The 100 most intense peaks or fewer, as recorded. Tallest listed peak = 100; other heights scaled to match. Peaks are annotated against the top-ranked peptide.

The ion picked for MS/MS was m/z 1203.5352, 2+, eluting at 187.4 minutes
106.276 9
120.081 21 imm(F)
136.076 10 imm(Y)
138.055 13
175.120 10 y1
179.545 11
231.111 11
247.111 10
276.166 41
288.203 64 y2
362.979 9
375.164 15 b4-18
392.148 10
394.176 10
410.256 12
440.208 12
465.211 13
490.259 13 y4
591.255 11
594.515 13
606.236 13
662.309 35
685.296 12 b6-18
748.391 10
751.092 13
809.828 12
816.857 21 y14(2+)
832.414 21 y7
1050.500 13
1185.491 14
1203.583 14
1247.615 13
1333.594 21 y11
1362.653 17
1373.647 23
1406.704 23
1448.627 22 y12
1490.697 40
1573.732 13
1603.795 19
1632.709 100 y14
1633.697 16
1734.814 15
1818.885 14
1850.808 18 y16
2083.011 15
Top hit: GSFTYFAPSN(+0.98)EAWDNLDSDIR
Confidence: fairly confident, 90%
Other possibilities: none close
Modified residues: deamidation on N10 | Calculated monoisotopic mass: 2405.0448 Da | Error: +4.6 ppm | Bonds covered: 8 of 20 | From protein: Periostin (POSTN, Q15063) | Order taken from the database: G1-Y5, F6-A7, P8-S9, E11-D14, N15-D17, S18-D19

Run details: The sample under study is from Homo sapiens. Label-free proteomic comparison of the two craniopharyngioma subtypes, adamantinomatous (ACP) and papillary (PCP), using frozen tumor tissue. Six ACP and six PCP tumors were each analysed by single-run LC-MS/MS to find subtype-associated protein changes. Sample details: material: tumor tissue; clinical group: papillary craniopharyngioma. Digestion: trypsin. Data were collected with HCD fragmentation on Q Exactive Plus.